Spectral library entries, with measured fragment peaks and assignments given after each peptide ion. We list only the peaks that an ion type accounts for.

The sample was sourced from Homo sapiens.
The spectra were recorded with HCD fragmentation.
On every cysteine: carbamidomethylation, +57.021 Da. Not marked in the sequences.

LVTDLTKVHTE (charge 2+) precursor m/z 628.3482
(110.071;14) immonium H
(185.165;100) a2
(213.160;57) b2
(217.082;9) internal TD
(249.106;15) y2
(368.155;9) y3-H2O
(386.165;16) y3
(485.237;8) y4
(513.266;14) y9-H2O^2
(522.272;39) y9^2
(571.804;9) y10^2
(613.329;12) y5
(619.346;11) precursor-H2O^2
(714.378;28) y6
(827.461;15) y7
(942.490;17) y8
(1025.529;15) y9-H2O
(1043.536;59) y9
Confidence: very high, 99%

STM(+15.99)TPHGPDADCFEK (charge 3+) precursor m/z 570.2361
(110.072;41) immonium H
(120.081;100) immonium F
(129.102;67) y1-H2O
(130.086;46) y1-NH3
(147.113;69) y1
(161.092;82) a2
(189.087;45) b2
(207.124;19) internal PH-CO
(235.119;32) internal PH
(258.144;18) y2-H2O
(583.256;28) y4
(588.243;73) y10^2
(627.764;17) y11-H2O^2
(636.770;43) y11^2
(678.286;28) y12-H2O^2
(698.281;21) y5
(751.802;20) y13-H2O^2
(760.809;53) y13^2
(769.315;27) y6
(981.402;37) y8
(1038.420;60) y9
Confidence: very high, 99%